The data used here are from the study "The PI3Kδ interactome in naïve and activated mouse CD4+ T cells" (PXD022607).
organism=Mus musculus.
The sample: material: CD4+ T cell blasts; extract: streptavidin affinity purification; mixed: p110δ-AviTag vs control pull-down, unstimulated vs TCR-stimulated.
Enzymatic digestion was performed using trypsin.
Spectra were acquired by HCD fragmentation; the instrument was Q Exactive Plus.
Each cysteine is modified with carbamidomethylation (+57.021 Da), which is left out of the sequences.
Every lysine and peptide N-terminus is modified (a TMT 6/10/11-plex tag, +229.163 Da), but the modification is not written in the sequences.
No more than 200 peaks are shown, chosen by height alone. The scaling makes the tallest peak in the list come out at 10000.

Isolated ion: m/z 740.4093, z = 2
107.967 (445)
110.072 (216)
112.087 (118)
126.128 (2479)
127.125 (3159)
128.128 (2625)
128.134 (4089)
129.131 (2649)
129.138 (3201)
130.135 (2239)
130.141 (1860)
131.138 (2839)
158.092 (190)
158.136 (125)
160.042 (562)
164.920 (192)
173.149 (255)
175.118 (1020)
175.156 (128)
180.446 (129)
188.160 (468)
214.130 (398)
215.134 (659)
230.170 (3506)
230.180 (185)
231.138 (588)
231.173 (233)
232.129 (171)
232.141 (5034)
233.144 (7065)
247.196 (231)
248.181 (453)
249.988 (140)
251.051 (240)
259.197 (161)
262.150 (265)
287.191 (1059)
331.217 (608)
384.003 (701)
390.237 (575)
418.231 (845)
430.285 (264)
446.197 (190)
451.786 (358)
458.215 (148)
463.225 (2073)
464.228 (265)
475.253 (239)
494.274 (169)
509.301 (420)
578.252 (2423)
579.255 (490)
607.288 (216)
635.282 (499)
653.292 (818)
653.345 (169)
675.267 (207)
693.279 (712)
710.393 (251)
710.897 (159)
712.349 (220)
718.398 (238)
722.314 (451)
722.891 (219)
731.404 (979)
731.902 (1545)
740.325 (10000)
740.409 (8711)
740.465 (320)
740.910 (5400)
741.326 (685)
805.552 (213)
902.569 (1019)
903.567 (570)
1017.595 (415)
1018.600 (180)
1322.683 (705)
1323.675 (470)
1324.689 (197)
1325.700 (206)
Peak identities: 175.118 = y1 +R, 262.150 = y2 +S, 463.225 = y4 +NS, 578.252 = y5 +D, 693.279 = y6 +N(+0.98), 331.217 = b1 +T, 430.285 = b2 +V, 902.569 = b4 +KN(+0.98), 451.786 = b4^2, 1017.595 = b5 +D, 509.301 = b5^2, 158.092 = y1-17, 446.197 = y4-17, 675.267 = y6-18, 731.404 = prec-18^2, 731.902 = prec-17^2, 740.409 = prec^2, 112.087 = Imm-R-17, 230.170 = whole tag, 126.128 = reporter, 127.125 = reporter, 128.128 = reporter, 128.134 = reporter, 129.131 = reporter, 129.138 = reporter, 130.135 = reporter, 130.141 = reporter, 131.138 = reporter, 231.173 = whole tag iso1, 464.228 = y4 iso1, 579.255 = y5 iso1, 740.910 = prec^2 iso1, 903.567 = b4 iso1, 1018.600 = b5 iso1
ID: TVKN(+0.98)DNSSR (confidence 0.99)
Mods: deamidation on N4
Elemental formula: C55[13C]8H108N16[15N]2O22
Calculated monoisotopic mass: 1478.8095 Da
Error: -3.7 ppm
Intensity explained: 60%
Bond coverage: 7 of 8
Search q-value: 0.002
Measured neutral mass: 1478.804 Da
Residues the ladder does not order: N6-S7